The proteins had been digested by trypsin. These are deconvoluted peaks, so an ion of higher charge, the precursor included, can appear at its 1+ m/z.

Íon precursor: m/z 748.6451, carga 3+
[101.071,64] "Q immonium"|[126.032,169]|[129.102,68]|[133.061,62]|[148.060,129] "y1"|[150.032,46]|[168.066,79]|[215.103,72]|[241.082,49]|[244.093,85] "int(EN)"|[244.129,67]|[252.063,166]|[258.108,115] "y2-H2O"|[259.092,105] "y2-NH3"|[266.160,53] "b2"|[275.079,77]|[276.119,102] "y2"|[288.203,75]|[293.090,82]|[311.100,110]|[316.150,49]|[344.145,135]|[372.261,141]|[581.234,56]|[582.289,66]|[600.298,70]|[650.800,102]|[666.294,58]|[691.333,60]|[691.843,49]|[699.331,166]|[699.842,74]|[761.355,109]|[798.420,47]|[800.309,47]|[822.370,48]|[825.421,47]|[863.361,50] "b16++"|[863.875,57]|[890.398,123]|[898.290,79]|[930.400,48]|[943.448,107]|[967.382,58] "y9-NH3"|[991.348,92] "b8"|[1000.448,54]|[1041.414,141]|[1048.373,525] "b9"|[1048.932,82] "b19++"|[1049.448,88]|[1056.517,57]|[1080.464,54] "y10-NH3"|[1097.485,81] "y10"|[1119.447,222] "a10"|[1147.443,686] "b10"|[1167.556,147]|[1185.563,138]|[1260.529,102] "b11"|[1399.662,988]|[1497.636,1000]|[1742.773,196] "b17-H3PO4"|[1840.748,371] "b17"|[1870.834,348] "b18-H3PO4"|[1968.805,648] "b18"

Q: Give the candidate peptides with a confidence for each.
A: KHS[+79.9663]ENEGEGVIAGHEADQQE (almost certain)

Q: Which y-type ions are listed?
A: y1, y2 and y10.

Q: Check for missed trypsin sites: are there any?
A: Cleavage did not occur after K1; the total is 1.

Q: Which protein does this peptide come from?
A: Kinectin-like (A0A913YVC4), residues 68 to 87.